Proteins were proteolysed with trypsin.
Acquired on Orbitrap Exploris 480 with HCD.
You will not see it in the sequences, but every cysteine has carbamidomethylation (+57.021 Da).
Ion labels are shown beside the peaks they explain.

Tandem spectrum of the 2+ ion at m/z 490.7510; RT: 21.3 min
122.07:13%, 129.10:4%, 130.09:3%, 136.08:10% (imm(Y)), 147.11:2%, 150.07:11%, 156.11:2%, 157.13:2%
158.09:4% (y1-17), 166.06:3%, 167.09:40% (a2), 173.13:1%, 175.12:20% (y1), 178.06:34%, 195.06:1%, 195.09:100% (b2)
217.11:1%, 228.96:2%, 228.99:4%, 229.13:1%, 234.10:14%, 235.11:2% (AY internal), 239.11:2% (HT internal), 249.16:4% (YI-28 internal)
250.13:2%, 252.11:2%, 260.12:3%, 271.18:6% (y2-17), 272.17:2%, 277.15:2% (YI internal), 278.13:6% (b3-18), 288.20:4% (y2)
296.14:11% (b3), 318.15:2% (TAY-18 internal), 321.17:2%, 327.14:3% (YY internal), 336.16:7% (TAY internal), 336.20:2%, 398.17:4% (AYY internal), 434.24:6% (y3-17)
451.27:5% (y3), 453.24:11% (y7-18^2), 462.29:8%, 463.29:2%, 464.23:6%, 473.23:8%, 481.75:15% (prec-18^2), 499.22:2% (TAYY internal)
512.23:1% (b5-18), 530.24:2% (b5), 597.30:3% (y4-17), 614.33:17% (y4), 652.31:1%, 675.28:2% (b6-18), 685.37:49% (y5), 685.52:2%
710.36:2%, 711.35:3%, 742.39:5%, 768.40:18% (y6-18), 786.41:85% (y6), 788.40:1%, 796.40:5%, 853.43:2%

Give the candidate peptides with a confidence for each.
GHTAYYIR 99%

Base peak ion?
m/z 195.09 is identified as b2, representing the first 2 residues (GH), charge 1+.

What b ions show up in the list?
b2, b3 and b5.

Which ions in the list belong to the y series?
y1, y2, y3, y4, y5 and y6.

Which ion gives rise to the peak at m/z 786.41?
You are looking at y6 at m/z 786.41, which corresponds to the last 6 residues (TAYYIR), charge 1+.